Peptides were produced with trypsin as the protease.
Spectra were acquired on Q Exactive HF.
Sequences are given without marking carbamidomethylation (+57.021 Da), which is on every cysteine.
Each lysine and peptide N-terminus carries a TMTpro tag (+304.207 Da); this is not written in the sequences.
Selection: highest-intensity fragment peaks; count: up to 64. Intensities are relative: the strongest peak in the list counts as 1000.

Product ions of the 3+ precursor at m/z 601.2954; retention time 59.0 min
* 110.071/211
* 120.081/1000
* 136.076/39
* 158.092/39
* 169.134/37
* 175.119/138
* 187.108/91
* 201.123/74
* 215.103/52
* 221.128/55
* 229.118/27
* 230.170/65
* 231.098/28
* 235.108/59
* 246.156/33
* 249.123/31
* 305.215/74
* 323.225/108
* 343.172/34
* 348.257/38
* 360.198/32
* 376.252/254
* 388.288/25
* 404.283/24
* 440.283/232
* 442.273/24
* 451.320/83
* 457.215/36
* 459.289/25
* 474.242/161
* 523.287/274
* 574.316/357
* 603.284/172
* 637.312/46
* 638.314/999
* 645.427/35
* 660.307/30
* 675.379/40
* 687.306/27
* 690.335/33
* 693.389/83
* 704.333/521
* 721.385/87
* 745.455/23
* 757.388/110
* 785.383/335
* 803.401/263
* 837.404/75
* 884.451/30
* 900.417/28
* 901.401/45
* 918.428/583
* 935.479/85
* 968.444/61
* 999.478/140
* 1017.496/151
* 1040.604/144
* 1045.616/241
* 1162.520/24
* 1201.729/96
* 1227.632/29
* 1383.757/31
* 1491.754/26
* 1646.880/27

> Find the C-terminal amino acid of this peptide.
R (arginine).

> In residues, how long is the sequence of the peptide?
It has 13 residues.

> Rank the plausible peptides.
AM(ox)DFVDVTENNAR - very strong, 99%

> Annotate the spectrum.
- imm F, 120.08
- b3, 638.31
- y8, 918.43
- y6, 704.33
- b3-CH4SO, 574.32
- b4, 785.38
- b2, 523.29
- y7, 803.40
- b1, 376.25
- y5, 603.28
- y4, 474.24
- y9, 1017.50
- b6, 999.48
- y1, 175.12
- a4, 757.39
- internal VD-CO, 187.11
- b4-CH4SO, 721.39
- b6-CH4SO, 935.48
- internal VT, 201.12
- intact tag, 305.22
- internal VD, 215.10
- y8-NH3, 901.40
- y1-NH3, 158.09
- a1, 348.26
- y4-NH3, 457.22
- y3-NH3, 343.17
- y2, 246.16
- y3, 360.20
- b5, 884.45
- y8-H2O, 900.42
- internal TE, 231.10
- y6-NH3, 687.31
- b2-CH4SO, 459.29